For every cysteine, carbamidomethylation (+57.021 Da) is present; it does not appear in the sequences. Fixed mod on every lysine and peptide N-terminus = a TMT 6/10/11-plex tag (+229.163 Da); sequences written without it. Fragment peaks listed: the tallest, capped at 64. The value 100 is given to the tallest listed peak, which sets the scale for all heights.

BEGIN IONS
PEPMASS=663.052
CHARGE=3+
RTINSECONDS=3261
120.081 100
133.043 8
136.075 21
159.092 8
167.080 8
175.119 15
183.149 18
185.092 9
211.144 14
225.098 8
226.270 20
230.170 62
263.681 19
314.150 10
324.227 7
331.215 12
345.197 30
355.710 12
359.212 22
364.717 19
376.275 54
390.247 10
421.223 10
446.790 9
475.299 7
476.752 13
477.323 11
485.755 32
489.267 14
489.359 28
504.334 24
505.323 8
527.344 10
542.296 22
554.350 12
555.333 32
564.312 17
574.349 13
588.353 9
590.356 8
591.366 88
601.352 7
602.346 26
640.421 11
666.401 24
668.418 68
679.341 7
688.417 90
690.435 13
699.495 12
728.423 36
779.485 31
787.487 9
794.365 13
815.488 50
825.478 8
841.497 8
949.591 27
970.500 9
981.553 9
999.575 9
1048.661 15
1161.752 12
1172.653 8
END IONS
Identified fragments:
| m/z | ion |
|---|---|
| 376.275 | y1 +K |
| 504.334 | y2 +Q |
| 591.366 | y3 +S |
| 728.423 | y4 +H |
| 364.717 | y4++ |
| 1172.653 | y8 |
| 345.197 | b1 +D |
| 555.333 | b3 +PI |
| 668.418 | b4 +L |
| 815.488 | b5 +F |
| 999.575 | b7 +PS |
| 355.710 | y4-H2O++ |
| 981.553 | b7-H2O |
| 527.344 | a3 |
| 640.421 | a4 |
| 787.487 | a5 |
| 167.080 | internal PS-H2O |
| 183.149 | internal PI-CO |
| 185.092 | internal PS |
| 211.144 | internal PI |
| 225.098 | internal HS |
| 324.227 | internal PIL |
| 120.081 | imm(F) |
| 230.170 | intact tag |
Best match: DPILFPSFIHSQK (confident, 99%)
PTMs: only the fixed ones
Calculated monoisotopic mass: 1986.1344 Da
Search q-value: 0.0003
Measured neutral mass: 1986.134 Da
Residues whose order the peaks leave open: P2-I3, P6-S7, F8-I9

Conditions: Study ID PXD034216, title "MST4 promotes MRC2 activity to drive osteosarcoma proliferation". In terms of species, the sample is from Homo sapiens. Experimental condition: strain: SaOS-2; material: osteosarcoma cells; tmt mix: MST4 overexpression and empty vector control, three replicates each. Enzyme: trypsin. Acquisition: HCD on Orbitrap Fusion.